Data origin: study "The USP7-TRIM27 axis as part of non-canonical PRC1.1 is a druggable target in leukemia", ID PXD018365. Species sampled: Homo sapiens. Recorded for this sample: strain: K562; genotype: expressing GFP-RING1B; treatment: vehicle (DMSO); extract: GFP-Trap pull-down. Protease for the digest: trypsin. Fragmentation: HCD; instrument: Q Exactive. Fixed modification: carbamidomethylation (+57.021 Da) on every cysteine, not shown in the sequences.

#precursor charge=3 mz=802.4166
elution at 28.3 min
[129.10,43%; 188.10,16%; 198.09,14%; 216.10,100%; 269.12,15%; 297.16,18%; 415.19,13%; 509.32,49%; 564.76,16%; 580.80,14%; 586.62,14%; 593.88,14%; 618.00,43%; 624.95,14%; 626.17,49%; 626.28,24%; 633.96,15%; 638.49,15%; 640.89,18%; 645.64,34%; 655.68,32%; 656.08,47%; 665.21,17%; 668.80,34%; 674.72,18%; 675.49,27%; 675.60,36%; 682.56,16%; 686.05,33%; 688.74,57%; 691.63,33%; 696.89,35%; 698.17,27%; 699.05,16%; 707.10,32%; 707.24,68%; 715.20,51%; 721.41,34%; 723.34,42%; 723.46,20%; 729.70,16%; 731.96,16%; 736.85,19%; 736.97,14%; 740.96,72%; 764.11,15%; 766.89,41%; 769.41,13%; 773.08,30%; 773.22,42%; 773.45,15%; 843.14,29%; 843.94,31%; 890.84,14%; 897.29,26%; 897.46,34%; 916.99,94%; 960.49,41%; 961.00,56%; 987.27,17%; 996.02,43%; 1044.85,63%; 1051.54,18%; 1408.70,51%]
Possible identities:
* NTAQASPAGAKPGIADSVMEPHKK | probable
Elemental formula: C102H169N31O34S
Theoretical neutral mass: 2404.2169 Da
Intensity explained: 28%
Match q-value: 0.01
Protein: Polyhomeotic-like protein 2 (PHC2, Q8IXK0)
Residues: 270-293
Measured neutral mass: 2404.228 Da
Order not shown by the fragments: N1-T2, A3-Q4, P7-K11, P12-V18, M19-E20, P21-K24
Fragment matches: y4 (509.32), y6 (769.41), y13 (1408.70), y18^2 (916.99), y19^2 (960.49), y20^2 (996.02), b2 (216.10), b4 (415.19), y1-H2O (129.10), y21-NH3^2 (1051.54), b2-H2O (198.09), b3-H2O (269.12), b8-H2O (723.34), a2 (188.10), int(PAGA) (297.16)